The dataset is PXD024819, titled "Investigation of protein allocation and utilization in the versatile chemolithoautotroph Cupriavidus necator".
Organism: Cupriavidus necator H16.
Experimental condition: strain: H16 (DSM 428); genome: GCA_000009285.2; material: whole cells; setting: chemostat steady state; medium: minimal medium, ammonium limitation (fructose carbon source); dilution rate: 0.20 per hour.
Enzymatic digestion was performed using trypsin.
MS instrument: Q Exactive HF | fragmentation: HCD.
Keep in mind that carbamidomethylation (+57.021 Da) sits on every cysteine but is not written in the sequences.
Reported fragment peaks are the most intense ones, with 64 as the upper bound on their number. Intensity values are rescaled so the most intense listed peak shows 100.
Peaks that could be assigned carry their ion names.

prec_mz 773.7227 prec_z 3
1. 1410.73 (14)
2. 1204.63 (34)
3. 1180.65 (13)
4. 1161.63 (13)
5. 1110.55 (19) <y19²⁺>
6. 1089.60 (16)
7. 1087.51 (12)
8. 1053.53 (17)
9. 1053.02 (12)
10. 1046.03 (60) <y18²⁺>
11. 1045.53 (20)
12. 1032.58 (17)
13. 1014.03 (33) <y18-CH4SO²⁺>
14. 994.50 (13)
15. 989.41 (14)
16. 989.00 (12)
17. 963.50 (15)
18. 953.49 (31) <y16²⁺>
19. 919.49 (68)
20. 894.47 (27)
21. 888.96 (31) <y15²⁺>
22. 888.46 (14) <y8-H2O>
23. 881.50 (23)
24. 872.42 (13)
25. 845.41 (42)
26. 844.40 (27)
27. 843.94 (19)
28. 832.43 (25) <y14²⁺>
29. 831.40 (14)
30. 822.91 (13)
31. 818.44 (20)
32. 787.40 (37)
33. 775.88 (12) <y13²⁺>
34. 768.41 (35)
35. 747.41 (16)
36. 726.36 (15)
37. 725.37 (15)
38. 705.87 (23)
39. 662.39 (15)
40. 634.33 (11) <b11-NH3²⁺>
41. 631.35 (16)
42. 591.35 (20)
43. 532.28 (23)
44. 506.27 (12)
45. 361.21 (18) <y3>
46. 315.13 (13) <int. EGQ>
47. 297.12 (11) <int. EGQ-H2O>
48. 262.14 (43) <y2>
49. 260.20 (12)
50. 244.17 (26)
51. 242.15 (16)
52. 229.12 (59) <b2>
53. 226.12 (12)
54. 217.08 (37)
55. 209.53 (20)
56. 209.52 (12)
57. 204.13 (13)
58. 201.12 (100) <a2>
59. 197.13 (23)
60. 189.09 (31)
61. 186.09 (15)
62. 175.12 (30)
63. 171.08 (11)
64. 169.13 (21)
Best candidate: VEGQELLVMREEDIM(+15.99)AVVN(+0.98)K
P(correct): 65%
Could also be: VEGQELLVM(+15.99)REEDIMAVVN(+0.98)K 25%
The fragments leave the site open.
Species: Cupriavidus necator
Precursor neutral mass: 2318.146 Da